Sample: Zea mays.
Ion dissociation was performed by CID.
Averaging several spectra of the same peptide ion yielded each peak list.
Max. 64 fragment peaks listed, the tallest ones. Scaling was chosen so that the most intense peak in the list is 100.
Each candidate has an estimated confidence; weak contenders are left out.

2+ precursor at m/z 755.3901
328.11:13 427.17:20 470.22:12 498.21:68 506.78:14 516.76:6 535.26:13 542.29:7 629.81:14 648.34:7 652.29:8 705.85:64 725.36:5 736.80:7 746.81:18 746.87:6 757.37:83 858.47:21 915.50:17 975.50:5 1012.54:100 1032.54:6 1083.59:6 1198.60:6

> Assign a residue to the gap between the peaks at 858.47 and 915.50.
Delta = 57.03; match: glycine (G) (residue mass 57.02).

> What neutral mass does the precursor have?
1508.766 Da. Working: subtract the proton mass 1.00728 from the m/z, then multiply by 2.

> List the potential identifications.
1. VPDDAPGPILVC[+57.0215]TR	very strong, 99%

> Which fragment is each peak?
328.11	internal-PDD
427.17	b4
470.22	a5
498.21	b5
506.78	y9++
535.26	y4
542.29	y10++
648.34	y5
652.29	b7
705.85	y13++
746.87	precursor-NH3++
858.47	y7
915.50	y8
975.50	b10
1012.54	y9
1083.59	y10
1198.60	y11

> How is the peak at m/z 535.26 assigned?
m/z 535.26, ion y4, the last 4 residues (VCTR), charge 1+.